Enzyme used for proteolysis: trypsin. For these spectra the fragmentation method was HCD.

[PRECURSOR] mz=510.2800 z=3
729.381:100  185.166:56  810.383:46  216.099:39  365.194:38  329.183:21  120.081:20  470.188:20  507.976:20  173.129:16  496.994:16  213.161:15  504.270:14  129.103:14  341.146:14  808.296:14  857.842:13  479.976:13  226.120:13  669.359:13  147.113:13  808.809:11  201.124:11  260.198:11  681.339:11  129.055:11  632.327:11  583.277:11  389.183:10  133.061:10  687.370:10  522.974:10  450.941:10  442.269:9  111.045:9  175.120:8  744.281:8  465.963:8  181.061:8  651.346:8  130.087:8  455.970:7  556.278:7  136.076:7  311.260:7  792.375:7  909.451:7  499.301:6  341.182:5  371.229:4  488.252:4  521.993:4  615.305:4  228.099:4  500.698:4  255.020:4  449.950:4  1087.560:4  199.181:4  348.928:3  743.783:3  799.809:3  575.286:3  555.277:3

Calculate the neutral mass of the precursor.
Taking the proton mass 1.00728 off the m/z and then multiplying by 3 gives 1527.818 Da.

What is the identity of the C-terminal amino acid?
Lysine, i.e. K.

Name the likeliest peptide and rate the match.
SQILSGTLPQDELK (almost certain)

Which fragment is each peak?
y1-H2O = 129.103 | y1-NH3 = 130.087 | y1 = 147.113 | b2 = 216.099 | y2 = 260.198 | b3 = 329.183 | int PQD = 341.146 | y6++ = 365.194 | y3-H2O = 371.229 | b4 = 442.269 | int PQDE = 470.188 | y4 = 504.270 | int PQDEL = 583.277 | y5-NH3 = 615.305 | y5 = 632.327 | b7-H2O = 669.359 | b7 = 687.370 | y6 = 729.381 | y10 = 1087.560

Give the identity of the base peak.
The peak at m/z 729.381 is the ion y6, which here means the last 6 residues (PQDELK), charge 1+.

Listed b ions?
b2, b3, b4 and b7.

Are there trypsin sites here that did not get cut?
Zero.